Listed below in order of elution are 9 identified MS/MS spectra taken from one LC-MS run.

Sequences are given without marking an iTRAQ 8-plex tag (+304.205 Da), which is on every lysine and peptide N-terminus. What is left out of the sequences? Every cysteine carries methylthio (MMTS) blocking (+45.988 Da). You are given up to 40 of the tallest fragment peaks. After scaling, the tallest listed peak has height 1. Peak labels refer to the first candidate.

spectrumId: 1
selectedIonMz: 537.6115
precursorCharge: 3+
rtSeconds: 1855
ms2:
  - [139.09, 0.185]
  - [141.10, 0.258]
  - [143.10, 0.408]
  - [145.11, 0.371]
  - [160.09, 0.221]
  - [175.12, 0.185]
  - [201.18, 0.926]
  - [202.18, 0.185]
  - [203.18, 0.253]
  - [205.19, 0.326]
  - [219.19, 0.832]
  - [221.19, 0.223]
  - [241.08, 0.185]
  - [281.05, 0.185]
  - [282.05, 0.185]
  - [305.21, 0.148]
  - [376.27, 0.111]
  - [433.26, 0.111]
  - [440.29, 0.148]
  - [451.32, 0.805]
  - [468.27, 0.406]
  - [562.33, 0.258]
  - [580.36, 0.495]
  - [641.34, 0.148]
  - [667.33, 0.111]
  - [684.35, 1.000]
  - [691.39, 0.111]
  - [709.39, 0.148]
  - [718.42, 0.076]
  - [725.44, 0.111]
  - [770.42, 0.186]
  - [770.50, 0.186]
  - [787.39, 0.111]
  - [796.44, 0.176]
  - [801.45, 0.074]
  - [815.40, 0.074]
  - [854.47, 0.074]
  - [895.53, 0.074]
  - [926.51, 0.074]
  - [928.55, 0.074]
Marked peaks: 451.32 [y1]; 580.36 [y2]; 709.39 [y3]; 796.44 [y4]; 468.27 [b1]; 684.35 [b3]; 815.40 [b4]; 691.39 [y3-18]; 787.39 [a4]
Proposed peptide: YSEMSEEK
Est. probability: 0.99
Precursor error: +0.5 ppm | Bond coverage: 6 of 7 | Protein match: U2 snRNP-associated SURP motif-containing protein (U2SURP, O15042) | Protein positions: 833-840 | Species: Homo sapiens

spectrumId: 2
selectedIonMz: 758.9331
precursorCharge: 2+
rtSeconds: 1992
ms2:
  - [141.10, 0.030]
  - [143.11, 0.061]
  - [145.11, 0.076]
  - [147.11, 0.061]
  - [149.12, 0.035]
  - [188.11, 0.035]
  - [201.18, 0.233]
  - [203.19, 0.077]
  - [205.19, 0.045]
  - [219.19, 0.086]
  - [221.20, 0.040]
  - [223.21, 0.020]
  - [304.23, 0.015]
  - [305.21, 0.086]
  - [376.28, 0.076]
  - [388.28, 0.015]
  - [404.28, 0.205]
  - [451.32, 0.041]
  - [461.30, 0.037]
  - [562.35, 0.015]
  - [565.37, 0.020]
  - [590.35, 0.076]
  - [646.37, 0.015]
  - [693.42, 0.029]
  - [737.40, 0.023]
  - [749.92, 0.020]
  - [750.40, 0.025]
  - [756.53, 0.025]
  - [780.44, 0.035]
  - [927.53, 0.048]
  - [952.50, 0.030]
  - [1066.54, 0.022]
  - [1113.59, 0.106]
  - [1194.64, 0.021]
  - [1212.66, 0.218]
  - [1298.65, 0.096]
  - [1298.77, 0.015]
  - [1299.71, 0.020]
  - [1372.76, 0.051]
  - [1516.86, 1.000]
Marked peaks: 451.32 [y1]; 693.42 [y4]; 780.44 [y5]; 927.53 [y6]; 1113.59 [y8]; 404.28 [b1]; 461.30 [b2]; 590.35 [b3]; 737.40 [b4]; 952.50 [b7]; 1066.54 [b8]; 376.28 [a1]; 562.35 [a3]; 749.92 [precursor-18^2]; 750.40 [precursor-17^2]; 1516.86 [precursor]; 305.21 [tag ion]
Proposed peptide: VGEFSGANK
Est. probability: 0.99
Precursor error: +0.6 ppm | Bond coverage: 7 of 8 | Protein match: Thioredoxin (TXN, P10599) | Protein positions: 86-94 | Species: Homo sapiens

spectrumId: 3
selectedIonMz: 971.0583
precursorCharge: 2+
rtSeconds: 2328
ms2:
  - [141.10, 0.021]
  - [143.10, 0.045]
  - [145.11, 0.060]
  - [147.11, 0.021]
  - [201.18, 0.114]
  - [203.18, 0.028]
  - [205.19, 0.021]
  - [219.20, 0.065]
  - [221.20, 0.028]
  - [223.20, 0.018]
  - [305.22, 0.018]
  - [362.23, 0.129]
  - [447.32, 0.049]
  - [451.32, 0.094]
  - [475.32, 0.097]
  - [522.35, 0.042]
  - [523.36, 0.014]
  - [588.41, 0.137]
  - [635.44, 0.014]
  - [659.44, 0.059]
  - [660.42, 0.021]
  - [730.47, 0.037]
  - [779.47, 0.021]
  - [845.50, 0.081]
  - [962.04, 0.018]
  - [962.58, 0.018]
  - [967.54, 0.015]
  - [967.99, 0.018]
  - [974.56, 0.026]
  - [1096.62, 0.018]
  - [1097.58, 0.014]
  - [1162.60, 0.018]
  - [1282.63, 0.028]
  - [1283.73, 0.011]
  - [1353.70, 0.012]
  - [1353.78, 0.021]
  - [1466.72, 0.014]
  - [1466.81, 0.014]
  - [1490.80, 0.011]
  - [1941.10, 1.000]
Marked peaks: 451.32 [y1]; 522.35 [y2]; 635.44 [y3]; 1096.62 [y8]; 1353.70 [y11]; 1466.81 [y12]; 362.23 [b1]; 475.32 [b2]; 588.41 [b3]; 659.44 [b4]; 730.47 [b5]; 845.50 [b6]; 974.56 [b7]; 1490.80 [b13]; 447.32 [a2]; 962.04 [precursor-18^2]; 1941.10 [precursor]
Proposed peptide: GILAADESTGSIAK
Est. probability: 0.99
Precursor error: -1.0 ppm | Bond coverage: 10 of 13 | Protein match: Fructose-bisphosphate aldolase A (ALDOA, P04075) | Protein positions: 29-42 | Species: Homo sapiens

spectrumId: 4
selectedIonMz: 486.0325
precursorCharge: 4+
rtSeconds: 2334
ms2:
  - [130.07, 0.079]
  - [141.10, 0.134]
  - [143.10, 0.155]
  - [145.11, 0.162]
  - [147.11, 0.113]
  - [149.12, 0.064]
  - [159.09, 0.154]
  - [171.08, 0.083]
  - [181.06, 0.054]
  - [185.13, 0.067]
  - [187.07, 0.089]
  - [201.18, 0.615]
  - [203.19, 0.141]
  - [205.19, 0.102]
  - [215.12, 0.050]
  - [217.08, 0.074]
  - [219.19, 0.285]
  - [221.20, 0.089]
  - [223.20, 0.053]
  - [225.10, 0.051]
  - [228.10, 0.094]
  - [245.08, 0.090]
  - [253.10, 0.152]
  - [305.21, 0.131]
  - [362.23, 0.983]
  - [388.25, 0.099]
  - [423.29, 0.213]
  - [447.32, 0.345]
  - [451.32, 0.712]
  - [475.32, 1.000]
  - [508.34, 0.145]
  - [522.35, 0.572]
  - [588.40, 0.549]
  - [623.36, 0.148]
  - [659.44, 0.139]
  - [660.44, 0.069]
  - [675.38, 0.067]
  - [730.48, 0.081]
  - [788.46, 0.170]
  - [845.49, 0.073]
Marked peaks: 451.32 [y1]; 522.35 [y2]; 362.23 [b1]; 475.32 [b2]; 588.40 [b3]; 659.44 [b4]; 730.48 [b5]; 845.49 [b6]; 447.32 [a2]; 185.13 [internal LA]; 305.21 [tag ion]; 660.44 [b4 13C]
Proposed peptide: GILAADESTGSIAK
Est. probability: 0.99
Precursor error: -1.6 ppm | Bond coverage: 8 of 13 | Protein match: Fructose-bisphosphate aldolase A (ALDOA, P04075) | Protein positions: 29-42 | Species: Homo sapiens

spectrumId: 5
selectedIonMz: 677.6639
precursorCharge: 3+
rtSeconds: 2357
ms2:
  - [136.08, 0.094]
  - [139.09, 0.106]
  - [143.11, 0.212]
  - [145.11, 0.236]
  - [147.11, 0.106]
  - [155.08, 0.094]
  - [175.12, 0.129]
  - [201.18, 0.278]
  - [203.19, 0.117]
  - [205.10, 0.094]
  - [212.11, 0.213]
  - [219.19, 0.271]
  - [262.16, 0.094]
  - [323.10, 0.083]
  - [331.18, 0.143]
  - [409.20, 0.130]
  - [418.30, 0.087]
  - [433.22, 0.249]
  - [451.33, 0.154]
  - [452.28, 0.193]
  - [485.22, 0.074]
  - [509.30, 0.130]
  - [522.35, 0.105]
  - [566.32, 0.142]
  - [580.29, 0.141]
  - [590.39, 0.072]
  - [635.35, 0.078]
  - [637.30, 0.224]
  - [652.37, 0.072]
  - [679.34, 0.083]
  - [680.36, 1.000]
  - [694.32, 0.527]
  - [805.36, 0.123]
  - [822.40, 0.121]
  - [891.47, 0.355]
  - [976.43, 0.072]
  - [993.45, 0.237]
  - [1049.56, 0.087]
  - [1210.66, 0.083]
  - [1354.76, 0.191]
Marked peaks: 175.12 [y1]; 433.22 [y4]; 580.29 [y5]; 637.30 [y6]; 694.32 [y7]; 993.45 [y10]; 452.28 [b1]; 509.30 [b2]; 566.32 [b3]; 680.36 [b4]; 891.47 [b7]; 805.36 [y8-17]; 976.43 [y10-17]; 652.37 [a4]; 155.08 [internal PG]; 205.10 [internal GF]
Proposed peptide: FGGNPGGFGNQGGFGNSR
Est. probability: 0.99
Precursor error: +1.8 ppm | Bond coverage: 11 of 17 | Protein match: TAR DNA-binding protein 43 (TARDBP, Q13148) | Protein positions: 276-293 | Species: Homo sapiens

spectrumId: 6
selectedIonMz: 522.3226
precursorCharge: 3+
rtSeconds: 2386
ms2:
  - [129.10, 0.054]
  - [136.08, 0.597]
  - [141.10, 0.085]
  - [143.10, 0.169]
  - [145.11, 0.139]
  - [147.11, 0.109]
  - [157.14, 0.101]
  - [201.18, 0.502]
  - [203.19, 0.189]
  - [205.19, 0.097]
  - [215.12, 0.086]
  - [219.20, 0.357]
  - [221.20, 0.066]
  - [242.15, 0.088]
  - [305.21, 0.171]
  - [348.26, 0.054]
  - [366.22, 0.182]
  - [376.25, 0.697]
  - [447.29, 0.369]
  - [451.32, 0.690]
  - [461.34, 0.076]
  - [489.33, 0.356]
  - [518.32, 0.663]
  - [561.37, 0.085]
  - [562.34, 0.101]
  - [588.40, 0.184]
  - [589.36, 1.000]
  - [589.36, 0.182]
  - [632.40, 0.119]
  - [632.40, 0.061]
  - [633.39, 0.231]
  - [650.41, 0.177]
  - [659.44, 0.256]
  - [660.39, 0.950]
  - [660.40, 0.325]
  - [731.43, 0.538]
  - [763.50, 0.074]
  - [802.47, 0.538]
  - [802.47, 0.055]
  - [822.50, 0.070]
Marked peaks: 451.32 [y1]; 650.41 [y3]; 763.50 [y4]; 376.25 [b1]; 447.29 [b2]; 518.32 [b3]; 589.36 [b4]; 660.40 [b5]; 731.43 [b6]; 802.47 [b7]; 632.40 [y3-18]; 633.39 [y3-17]; 348.26 [a1]; 561.37 [a4]; 305.21 [tag ion]
Proposed peptide: AAAAAAALQAK
Est. probability: 0.99
Precursor error: -6.3 ppm | Bond coverage: 9 of 10 | Protein match: Large ribosomal subunit protein uL4 (RPL4, P36578) | Protein positions: 354-364 | Species: Homo sapiens

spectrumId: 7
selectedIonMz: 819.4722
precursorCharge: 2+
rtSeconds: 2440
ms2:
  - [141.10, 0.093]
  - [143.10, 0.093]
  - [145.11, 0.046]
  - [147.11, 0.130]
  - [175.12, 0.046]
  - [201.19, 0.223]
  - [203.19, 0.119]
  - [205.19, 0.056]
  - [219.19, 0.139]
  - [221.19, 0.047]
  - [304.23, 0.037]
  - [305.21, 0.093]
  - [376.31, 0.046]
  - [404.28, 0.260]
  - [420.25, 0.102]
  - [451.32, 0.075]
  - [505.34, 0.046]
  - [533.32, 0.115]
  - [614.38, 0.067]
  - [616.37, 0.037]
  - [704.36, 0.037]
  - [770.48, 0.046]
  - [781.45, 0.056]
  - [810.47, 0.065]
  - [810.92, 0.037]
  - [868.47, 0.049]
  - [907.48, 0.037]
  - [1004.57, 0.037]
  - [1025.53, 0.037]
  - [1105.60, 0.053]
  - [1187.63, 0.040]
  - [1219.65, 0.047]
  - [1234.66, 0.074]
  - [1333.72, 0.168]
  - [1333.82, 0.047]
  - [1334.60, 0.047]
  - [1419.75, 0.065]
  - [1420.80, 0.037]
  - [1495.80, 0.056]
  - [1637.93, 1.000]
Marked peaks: 451.32 [y1]; 614.38 [y2]; 770.48 [y4]; 1004.57 [y6]; 1105.60 [y7]; 1234.66 [y8]; 404.28 [b1]; 533.32 [b2]; 781.45 [b4]; 868.47 [b5]; 1187.63 [b8]; 420.25 [y5-18^2]; 616.37 [b3-18]; 907.48 [b6-18]; 505.34 [a2]; 810.47 [precursor-18^2]; 1637.93 [precursor]
Proposed peptide: VETFSGVYK
Est. probability: 0.99
Precursor error: +0.8 ppm | Bond coverage: 7 of 8 | Protein match: Small ribosomal subunit protein eS7 (RPS7, P62081) | Protein positions: 170-178 | Species: Homo sapiens

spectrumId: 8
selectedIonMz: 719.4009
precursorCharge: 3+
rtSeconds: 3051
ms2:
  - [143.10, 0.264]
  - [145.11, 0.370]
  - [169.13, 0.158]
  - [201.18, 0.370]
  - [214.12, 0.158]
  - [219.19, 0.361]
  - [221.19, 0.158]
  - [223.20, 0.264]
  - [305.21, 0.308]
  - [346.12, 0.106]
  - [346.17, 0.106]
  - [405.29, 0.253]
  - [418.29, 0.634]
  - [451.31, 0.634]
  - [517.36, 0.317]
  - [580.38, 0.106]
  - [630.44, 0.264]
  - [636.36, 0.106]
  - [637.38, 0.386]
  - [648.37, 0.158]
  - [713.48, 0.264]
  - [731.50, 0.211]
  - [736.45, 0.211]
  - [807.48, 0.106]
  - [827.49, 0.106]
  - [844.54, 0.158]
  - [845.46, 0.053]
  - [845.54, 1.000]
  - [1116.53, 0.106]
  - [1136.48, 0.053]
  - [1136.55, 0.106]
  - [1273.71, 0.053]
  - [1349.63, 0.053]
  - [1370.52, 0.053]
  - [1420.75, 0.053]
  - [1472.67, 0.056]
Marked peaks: 451.31 [y1]; 637.38 [y3]; 736.45 [y4]; 418.29 [b1]; 517.36 [b2]; 630.44 [b3]; 731.50 [b4]; 845.54 [b5]; 1420.75 [b10]; 713.48 [b4-18]; 1273.71 [b9-18]
Proposed peptide: IVLTNPVCTEVGEK
Est. probability: 0.99
Precursor error: -1.6 ppm | Bond coverage: 8 of 13

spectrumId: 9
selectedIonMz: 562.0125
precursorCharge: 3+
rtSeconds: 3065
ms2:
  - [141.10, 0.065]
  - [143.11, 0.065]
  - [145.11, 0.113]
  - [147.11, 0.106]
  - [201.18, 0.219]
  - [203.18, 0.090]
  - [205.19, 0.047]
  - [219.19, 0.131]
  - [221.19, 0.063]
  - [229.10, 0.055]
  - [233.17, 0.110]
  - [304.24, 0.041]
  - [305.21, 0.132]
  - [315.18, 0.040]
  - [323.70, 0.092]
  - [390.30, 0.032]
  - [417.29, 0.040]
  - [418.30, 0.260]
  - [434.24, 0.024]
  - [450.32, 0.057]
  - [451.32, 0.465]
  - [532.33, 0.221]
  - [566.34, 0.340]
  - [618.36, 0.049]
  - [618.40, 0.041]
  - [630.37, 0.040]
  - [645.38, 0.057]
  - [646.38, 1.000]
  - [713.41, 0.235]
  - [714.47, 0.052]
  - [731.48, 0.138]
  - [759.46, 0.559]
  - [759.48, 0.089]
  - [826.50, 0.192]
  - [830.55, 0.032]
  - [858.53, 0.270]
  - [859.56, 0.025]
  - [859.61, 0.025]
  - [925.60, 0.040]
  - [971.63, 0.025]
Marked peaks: 451.32 [y1]; 566.34 [y2]; 713.41 [y3]; 826.50 [y4]; 418.30 [b1]; 532.33 [b2]; 646.38 [b3]; 759.46 [b4]; 858.53 [b5]; 971.63 [b6]; 390.30 [a1]; 305.21 [tag ion]
Proposed peptide: LNNLVLFDK
Est. probability: 0.99
Precursor error: -1.4 ppm | Bond coverage: 8 of 8 | Protein match: Small ribosomal subunit protein eS25 (RPS25, P62851) | Protein positions: 44-52 | Species: Homo sapiens

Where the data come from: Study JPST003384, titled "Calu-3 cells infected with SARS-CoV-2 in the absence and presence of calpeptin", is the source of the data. The specimen is from Homo sapiens. Experimental condition: strain: Calu-3; material: cells. The peptides come from proteins digested with trypsin. The peptides were measured on TripleTOF 5600.